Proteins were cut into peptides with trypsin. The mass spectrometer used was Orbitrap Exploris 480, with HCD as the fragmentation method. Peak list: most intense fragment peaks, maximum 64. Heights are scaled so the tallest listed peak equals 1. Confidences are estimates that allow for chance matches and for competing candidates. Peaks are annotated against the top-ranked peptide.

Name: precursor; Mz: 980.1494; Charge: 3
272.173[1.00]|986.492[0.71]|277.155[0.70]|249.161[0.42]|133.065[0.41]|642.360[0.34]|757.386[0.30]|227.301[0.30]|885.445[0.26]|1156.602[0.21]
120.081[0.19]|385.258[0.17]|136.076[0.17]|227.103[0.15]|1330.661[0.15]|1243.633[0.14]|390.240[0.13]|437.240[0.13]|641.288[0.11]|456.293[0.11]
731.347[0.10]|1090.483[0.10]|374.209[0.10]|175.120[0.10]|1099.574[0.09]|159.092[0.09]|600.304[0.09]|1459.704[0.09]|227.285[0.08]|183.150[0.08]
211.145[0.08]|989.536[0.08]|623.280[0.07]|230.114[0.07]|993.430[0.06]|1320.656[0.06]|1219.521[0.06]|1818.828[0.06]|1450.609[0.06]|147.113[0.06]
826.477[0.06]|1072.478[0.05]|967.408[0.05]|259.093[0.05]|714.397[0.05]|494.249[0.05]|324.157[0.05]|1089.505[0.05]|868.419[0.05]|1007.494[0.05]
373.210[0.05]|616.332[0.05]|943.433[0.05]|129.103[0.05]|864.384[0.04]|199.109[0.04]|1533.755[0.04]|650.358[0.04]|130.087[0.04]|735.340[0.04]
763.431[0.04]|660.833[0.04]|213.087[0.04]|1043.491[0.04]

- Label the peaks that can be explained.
  175.120 [y1 +R]; 272.173 [y2 +P]; 385.258 [y3 +I]; 456.293 [y4 +A]; 642.360 [y6 +GE]; 757.386 [y7 +D]; 885.445 [y8 +Q]; 986.492 [y9 +T]; 1099.574 [y10 +I]; 1156.602 [y11 +G]; 1243.633 [y12 +S]; 1330.661 [y13 +S]; 1459.704 [y14 +E]; 1818.828 [y17 +TEE]; 277.155 [b2 +LY]; 390.240 [b3 +I]; 616.332 [b5 +PE]; 826.477 [b7 +PL]; 989.536 [b8 +Y]; 868.419 [y8-NH3]; 249.161 [a2]; 183.150 [internal IP-CO]; 199.109 [internal PE-CO]; 211.145 [internal IP]; 227.103 [internal PE]; 230.114 [internal TQ]; 259.093 [internal EE]; 324.157 [internal PEP]; 374.209 [internal YIP]; 437.240 [internal IPEP]; 600.304 [internal PEPLY]; 731.347 [internal PEPLYM]; 735.340 [internal PLYMTE]; 136.076 [imm(Y)]

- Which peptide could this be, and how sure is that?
  LYIPEPLYMTEEESSGITQDGEAIPR
Conf.: probable, 90%

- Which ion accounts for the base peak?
  The signal at m/z 272.173 is annotated y2: the last 2 residues (PR), charge 1+.

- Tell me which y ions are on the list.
  y1, y2, y3, y4, y6, y7, y8, y9, y10, y11, y12, y13, y14 and y17.

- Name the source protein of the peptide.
  Agmatine deiminase (AIH, Q8GWW7), residues 276 to 301 (shared; other genes: 2).